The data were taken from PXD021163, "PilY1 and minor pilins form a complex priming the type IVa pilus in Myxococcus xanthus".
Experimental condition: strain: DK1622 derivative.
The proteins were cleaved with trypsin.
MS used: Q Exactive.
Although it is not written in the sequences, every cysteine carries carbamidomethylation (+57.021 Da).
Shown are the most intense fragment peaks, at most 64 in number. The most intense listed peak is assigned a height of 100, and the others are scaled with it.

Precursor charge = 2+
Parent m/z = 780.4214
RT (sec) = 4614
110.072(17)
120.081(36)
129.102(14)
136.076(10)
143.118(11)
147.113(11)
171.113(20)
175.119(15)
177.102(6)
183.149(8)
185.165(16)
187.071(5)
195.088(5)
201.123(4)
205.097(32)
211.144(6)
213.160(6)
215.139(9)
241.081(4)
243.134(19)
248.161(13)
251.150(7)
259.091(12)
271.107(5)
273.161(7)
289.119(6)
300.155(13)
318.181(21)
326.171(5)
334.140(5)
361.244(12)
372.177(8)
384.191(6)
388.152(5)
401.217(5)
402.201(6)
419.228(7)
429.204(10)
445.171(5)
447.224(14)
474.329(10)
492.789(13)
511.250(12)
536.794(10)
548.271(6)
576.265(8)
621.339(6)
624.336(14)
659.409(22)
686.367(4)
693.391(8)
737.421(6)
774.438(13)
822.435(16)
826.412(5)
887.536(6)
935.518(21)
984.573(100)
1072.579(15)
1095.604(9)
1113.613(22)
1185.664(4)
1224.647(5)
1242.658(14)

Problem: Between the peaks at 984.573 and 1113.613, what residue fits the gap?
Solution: Here the gap is 129.040, a match for glutamate (E) with its residue mass of 129.043.

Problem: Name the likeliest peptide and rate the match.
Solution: FGLEEPLDGQILTK (almost certain, 99%)

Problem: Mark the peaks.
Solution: 120.081 [imm F], 129.102 [y1-H2O], 143.118 [GL-CO internal], 147.113 [y1], 171.113 [GL internal], 177.102 [a2], 183.149 [PL-CO internal], 205.097 [b2], 211.144 [PL internal], 215.139 [LT internal], 241.081 [EE-H2O internal], 243.134 [LE internal], 248.161 [y2], 259.091 [EE internal], 300.155 [GLE internal], 318.181 [b3], 326.171 [PLD internal], 361.244 [y3], 372.177 [LEE internal], 419.228 [a4], 447.224 [b4], 474.329 [y4], 492.789 [y9²⁺], 511.250 [PLDGQ internal], 548.271 [a5], 576.265 [b5], 624.336 [PLDGQI internal], 659.409 [y6], 774.438 [y7], 984.573 [y9], 1095.604 [y10-H2O], 1113.613 [y10], 1224.647 [y11-H2O], 1242.658 [y11]

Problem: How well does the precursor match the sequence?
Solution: theoretical_mz=780.4194; error=+2.5 ppm.

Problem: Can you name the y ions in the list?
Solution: y1, y2, y3, y4, y6, y7, y9, y10 and y11.

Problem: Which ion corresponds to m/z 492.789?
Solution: The peak at m/z 492.789 is assigned to y9²⁺, which represents the last 9 residues (PLDGQILTK), charge 2+.